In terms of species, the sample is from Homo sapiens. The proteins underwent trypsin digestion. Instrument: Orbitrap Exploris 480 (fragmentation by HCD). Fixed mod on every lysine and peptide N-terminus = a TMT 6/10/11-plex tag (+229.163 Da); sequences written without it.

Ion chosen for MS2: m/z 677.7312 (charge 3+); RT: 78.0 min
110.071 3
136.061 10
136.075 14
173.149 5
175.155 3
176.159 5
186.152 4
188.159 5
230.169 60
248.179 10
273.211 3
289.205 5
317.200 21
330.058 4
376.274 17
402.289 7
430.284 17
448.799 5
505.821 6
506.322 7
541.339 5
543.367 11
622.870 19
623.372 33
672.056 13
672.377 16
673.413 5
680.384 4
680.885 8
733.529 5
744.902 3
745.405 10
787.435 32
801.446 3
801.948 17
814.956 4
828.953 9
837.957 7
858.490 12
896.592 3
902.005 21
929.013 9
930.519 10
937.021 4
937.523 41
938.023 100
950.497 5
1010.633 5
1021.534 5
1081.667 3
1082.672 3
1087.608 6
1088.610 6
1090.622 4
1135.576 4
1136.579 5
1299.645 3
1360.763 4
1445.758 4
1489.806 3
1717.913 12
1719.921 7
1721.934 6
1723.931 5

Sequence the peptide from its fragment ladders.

The 3+ precursor at m/z 677.7312 corresponds to a neutral mass of 2030.172 Da.

Start at 19.018 (water plus a proton) and follow the y series from the C-terminus:
y1 376.274: +357.256 = K(+229.16)
y2 733.529: +357.255 = K(+229.16)
y3 896.592: +163.063 = Y
y4 1010.633: +114.041 = N
y5 1081.667: +71.034 = A
End of the y ladder to MH+: 949.51 = a gap that this step does not resolve

b series, reading in from the N-terminus, initial value a proton (1.007):
b1 317.200: +316.193 = S with the terminal +229.16
b2 430.284: +113.084 = L/I
b3 543.367: +113.083 = L/I
b5 787.435: +244.068 = possibly D + E
b6 950.497: +163.062 = Y
b7 1021.534: +71.037 = A
b8 1135.576: +114.042 = N
From the end of the b ladder to the whole peptide (MH+, less water): 877.59 = a gap that this step does not resolve

Putting the steps together: SLL<244.068>YANYKK. This is not a full sequence. Leu and Ile weigh the same, so both are written L.

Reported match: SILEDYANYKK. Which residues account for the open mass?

ED weighs 244.070, for the gap of 244.068.
Peptide mass: 2030.166 Da (calculated).

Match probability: 0.99
Fragment assignments:
  136.075 imm Y
  230.169 cleaved tag
  289.205 a1
  317.200 b1
  376.274 y1
  402.289 a2
  430.284 b2
  448.799 y3^2+
  505.821 y4^2+
  506.322 y4^2+ isotope
  541.339 y5^2+
  543.367 b3
  622.870 y6^2+
  672.056 p-17^3+
  680.384 y7^2+
  733.529 y2
  744.902 y8^2+
  787.435 b5
  801.446 y9^2+
  896.592 y3
  950.497 b6
  1010.633 y4
  1021.534 b7
  1081.667 y5
  1082.672 y5 isotope
  1135.576 b8
  1136.579 b8 isotope